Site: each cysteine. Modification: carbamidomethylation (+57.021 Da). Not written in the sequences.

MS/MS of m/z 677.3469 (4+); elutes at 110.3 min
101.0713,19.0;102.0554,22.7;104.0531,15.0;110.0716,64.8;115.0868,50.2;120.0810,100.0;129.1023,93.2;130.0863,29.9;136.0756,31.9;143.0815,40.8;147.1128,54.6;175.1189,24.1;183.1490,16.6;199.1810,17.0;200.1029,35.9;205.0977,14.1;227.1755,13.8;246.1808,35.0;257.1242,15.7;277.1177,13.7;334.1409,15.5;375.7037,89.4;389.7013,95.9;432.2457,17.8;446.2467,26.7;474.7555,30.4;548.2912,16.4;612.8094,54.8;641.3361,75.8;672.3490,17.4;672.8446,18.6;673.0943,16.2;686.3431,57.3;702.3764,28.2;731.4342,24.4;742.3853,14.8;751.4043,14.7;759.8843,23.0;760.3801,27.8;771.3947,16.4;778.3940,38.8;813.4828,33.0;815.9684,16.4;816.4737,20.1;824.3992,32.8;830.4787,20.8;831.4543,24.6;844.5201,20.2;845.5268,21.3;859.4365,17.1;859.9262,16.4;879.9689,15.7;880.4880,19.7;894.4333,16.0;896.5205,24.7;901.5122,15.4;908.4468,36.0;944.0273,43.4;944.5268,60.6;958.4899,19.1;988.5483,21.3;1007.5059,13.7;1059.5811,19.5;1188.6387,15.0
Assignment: GRQLADHLGFEFFEASAKDNINVK (high)
Modifications: none; Monoisotopic mass: 2705.3562 Da; Bond coverage: 15 of 23; Order not shown by the fragments: G1-D6, D19-N22
Matched peaks: [(120.0810, "imm F"), (389.7013, "b7^2"), (129.1023, "y1-18"), (641.3361, "b6"), (110.0716, "imm H"), (686.3431, "b12^2"), (612.8094, "b11^2"), (147.1128, "y1"), (778.3940, "b7"), (908.4468, "y16^2"), (246.1808, "y2"), (824.3992, "b14^2"), (474.7555, "b9^2"), (130.0863, "y1-17"), (702.3764, "y6"), (760.3801, "b7-18"), (446.2467, "b8^2"), (759.8843, "b13^2"), (102.0554, "imm E"), (988.5483, "y9"), (830.4787, "y7"), (1059.5811, "y10"), (101.0713, "imm Q"), (672.8446, "precursor-18^4"), (548.2912, "b10^2"), (859.9262, "b15^2"), (673.0943, "precursor-17^4"), (894.4333, "b16-18^2"), (334.1409, "internal GFE"), (901.5122, "y8"), (1188.6387, "y11"), (205.0977, "internal GF"), (277.1177, "internal FE")]

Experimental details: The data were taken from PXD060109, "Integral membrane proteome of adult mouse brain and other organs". Biological source: Mus musculus. Experimental condition: genotype: wild type; material: forebrain; extract: integral membrane fraction (carbonate-extracted); time: adult. Protein digestion was performed with trypsin.